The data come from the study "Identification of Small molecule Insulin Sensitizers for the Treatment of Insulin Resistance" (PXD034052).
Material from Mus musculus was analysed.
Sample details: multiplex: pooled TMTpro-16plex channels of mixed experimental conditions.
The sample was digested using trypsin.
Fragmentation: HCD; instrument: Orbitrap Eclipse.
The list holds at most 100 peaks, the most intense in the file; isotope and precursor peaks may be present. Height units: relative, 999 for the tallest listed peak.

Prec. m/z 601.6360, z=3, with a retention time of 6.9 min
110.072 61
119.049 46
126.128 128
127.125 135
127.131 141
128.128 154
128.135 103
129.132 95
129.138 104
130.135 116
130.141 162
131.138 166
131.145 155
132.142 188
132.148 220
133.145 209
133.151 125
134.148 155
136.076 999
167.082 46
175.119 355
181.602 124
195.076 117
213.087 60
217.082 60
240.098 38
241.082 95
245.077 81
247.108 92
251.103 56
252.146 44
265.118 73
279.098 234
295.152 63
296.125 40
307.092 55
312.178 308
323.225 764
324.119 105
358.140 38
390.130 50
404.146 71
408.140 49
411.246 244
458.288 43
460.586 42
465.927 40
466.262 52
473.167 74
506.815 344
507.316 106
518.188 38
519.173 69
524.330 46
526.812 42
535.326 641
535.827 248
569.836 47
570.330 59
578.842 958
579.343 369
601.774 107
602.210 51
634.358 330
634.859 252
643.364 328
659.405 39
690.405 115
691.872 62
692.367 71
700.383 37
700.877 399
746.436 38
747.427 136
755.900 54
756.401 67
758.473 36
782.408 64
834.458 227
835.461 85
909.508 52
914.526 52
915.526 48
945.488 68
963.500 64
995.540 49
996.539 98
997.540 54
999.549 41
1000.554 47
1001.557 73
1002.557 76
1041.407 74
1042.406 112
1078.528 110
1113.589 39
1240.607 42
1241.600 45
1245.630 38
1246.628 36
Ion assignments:
- y1 +R, 175.119
- y2 +H, 312.178
- y3 +V, 411.246
- y4 +I, 524.330
- y6 +PS[Dehydrated], 690.405
- y7 +G, 747.427
- y8 +S, 834.458
- y9 +E, 963.500
- y10 +D, 1078.528
- y11 +Y, 1241.600
- y2-NH3, 295.152
- y9-H2O, 945.488
- int EYD-H2O, 390.130
- int EYD, 408.140
- imm H, 110.072
- imm Y, 136.076
- tag reporter, 126.128
- tag reporter, 127.125
- tag reporter, 127.131
- tag reporter, 128.128
- tag reporter, 128.135
- tag reporter, 129.132
- tag reporter, 129.138
- tag reporter, 130.135
- tag reporter, 130.141
- tag reporter, 131.138
- tag reporter, 131.145
- tag reporter, 132.142
- tag reporter, 132.148
- tag reporter, 133.145
- tag reporter, 133.151
- tag reporter, 134.148
- y8 isotope, 835.461
Rank 1: [TMTpro]-QEYDESGPS[Dehydrated]IVHR
Estimated confidence: 85%
Also possible: n/a
Precursor error: -3.2 ppm
Matched intensity: 39%
Precursor neutral mass: 1801.886 Da
Residues whose order the peaks leave open: Q1-E2, P8-S9